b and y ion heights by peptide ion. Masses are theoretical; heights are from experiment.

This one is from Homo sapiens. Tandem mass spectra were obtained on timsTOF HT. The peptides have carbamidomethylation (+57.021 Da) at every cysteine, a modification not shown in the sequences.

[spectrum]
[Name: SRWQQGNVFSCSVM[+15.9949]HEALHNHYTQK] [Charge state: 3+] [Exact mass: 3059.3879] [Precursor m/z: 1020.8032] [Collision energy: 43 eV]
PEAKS
- 376.219 58 y3
- 676.341 40 y5
- 790.384 45 y6
- 956.470 58 b8
- 1010.941 90 b17++
- 1040.527 30 y8
- 1067.483 73 b18++
- 1111.564 36 y9
- 1261.564 100 b21++
- 1343.095 40 b22++

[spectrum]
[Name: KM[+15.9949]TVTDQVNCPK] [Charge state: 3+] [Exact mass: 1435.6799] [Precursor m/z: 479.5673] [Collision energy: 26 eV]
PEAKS
- 244.166 53 y2
- 404.196 66 y3
- 460.231 62 b8++
- 476.254 62 b4
- 518.239 38 y4
- 577.301 100 b5
- 617.308 54 y5
- 745.366 55 y6
- 820.387 59 b7
- 961.441 63 y8

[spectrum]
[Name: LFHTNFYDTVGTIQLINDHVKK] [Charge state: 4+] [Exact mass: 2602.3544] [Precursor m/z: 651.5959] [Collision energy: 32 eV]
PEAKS
- 427.248 32 y7++
- 499.266 41 b4
- 511.335 40 y4
- 519.738 39 b8++
- 547.819 75 y9++
- 570.261 32 b9++
- 604.362 81 y10++
- 613.309 53 b5
- 626.362 73 y5
- 654.885 80 y11++
- 683.396 78 y12++
- 698.830 62 b12++
- 732.930 40 y13++
- 740.405 37 y6
- 755.372 25 b13++
- 760.378 100 b6
- 783.454 31 y14++
- 840.968 56 y15++
- 853.489 98 y7
- 922.499 19 y16++
- 923.441 37 b7
- 966.573 24 y8
- 1038.468 39 b8
- 1094.632 26 y9
- 1139.516 19 b9
- 1207.716 37 y10
- 1308.763 23 y11

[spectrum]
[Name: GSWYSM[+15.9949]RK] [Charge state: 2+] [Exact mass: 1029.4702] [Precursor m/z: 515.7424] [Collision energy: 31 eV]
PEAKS
- 303.214 69 y2
- 537.281 100 y4
- 700.345 75 y5
- 884.372 46 b7
- 886.424 98 y6

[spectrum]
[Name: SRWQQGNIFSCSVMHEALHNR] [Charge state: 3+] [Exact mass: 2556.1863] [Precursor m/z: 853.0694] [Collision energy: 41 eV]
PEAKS
- 244.140 29 b2
- 289.162 29 y2
- 426.221 52 y3
- 429.204 30 b7++
- 430.220 33 b3
- 438.725 33 y7++
- 485.746 25 b8++
- 504.246 71 y8++
- 539.305 23 y4
- 553.780 42 y9++
- 558.278 28 b4
- 559.281 34 b9++
- 597.296 39 y10++
- 602.797 42 b10++
- 610.342 25 y5
- 677.311 31 y11++
- 686.337 18 b5
- 720.827 39 y12++
- 726.328 58 b12++
- 739.385 80 y6
- 743.358 29 b6
- 775.862 27 b13++
- 794.361 49 y13++
- 841.382 57 b14++
- 850.903 18 y14++
- 857.401 100 b7
- 876.443 37 y7
- 909.912 39 b15++
- 936.436 49 y16++
- 970.485 16 b8
- 974.433 45 b16++
- 1007.484 18 y8
- 1009.952 35 b17++
- 1066.494 35 b18++
- 1106.552 21 y9
- 1117.554 23 b9
- 1157.534 44 y19++
- 1192.045 42 b20++
- 1193.584 33 y10
- 1204.586 20 b10
- 1440.647 26 y12
- 1681.757 19 b14

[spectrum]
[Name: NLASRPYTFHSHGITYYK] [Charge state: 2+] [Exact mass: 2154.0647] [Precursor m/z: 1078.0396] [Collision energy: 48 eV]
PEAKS
- 542.305 62 b5
- 574.287 32 y4
- 744.393 100 y6
- 968.484 67 y8
- 1187.596 38 b10

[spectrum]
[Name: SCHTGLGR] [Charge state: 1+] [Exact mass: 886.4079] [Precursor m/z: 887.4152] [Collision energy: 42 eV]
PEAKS
- 486.177 73 b4
- 503.294 73 y5
- 543.198 46 b5
- 656.282 100 b6
- 713.304 41 b7
- 800.383 38 y7

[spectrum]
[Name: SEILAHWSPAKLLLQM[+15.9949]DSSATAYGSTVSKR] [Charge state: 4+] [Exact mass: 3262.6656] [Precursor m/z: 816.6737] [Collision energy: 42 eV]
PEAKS
- 484.762 89 y9++
- 651.346 38 b6
- 667.367 61 b12++
- 734.416 78 y7
- 897.479 61 y8
- 924.457 51 b8
- 968.516 34 y9
- 1019.027 32 b18++
- 1022.523 73 y19++
- 1062.543 96 b19++
- 1069.564 24 y10
- 1092.547 32 b10
- 1170.615 52 y22++
- 1184.104 100 b22++
- 1307.171 27 y24++

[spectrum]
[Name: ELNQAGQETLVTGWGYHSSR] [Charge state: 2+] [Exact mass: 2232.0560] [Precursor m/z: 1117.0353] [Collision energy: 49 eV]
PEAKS
- 486.242 78 y4
- 706.327 94 y6
- 870.395 66 b8
- 1050.475 98 y9
- 1149.544 100 y10
- 1363.675 82 y12

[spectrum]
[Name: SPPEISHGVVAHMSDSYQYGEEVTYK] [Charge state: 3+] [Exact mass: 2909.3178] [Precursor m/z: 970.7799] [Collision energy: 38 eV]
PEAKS
- 282.145 26 b3
- 411.187 23 b4
- 411.224 71 y3
- 510.292 52 y4
- 524.271 46 b5
- 606.312 39 b12++
- 611.304 29 b6
- 639.335 49 y5
- 640.296 20 y10++
- 671.832 100 b13++
- 715.348 50 b14++
- 748.362 27 b7
- 772.862 50 b15++
- 816.378 42 b16++
- 825.399 55 y7
- 897.909 35 b17++
- 904.452 23 b9
- 918.891 17 y15++
- 954.409 52 y16++
- 961.939 17 b18++
- 988.462 34 y8
- 1003.521 20 b10
- 1043.470 36 b19++
- 1071.981 61 b20++
- 1074.558 28 b11
- 1081.989 37 y19++
- 1116.521 39 y9
- 1136.502 37 b21++
- 1150.518 48 y20++
- 1194.034 23 y21++
- 1201.024 34 b22++
- 1211.617 29 b12
- 1250.576 53 y22++
- 1279.584 31 y10
- 1301.082 25 b24++
- 1315.097 37 y23++
- 1363.624 31 y24++
- 1366.616 26 y11
- 1568.675 21 y13

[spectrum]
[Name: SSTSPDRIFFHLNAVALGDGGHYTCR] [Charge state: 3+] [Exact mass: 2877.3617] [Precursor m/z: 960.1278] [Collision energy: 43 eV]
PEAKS
- 425.685 100 y7++
- 436.197 59 y3
- 483.198 76 y8++
- 568.251 51 y10++
- 575.231 49 b6
- 599.261 56 y4
- 603.770 89 y11++
- 638.309 61 b11++
- 694.852 71 b12++
- 736.320 45 y5
- 745.844 51 y14++
- 751.873 76 b13++
- 787.392 30 b14++
- 793.341 49 y6
- 802.386 49 y15++
- 836.926 66 b15++
- 850.362 51 y7
- 872.444 53 b16++
- 928.986 73 b17++
- 957.497 41 b18++
- 965.389 47 y8
- 1015.010 58 b19++
- 1022.411 45 y9
- 1135.495 50 y10
- 1138.553 49 b10
- 1140.561 83 b22++
- 1206.532 50 y11
- 1302.132 34 y23++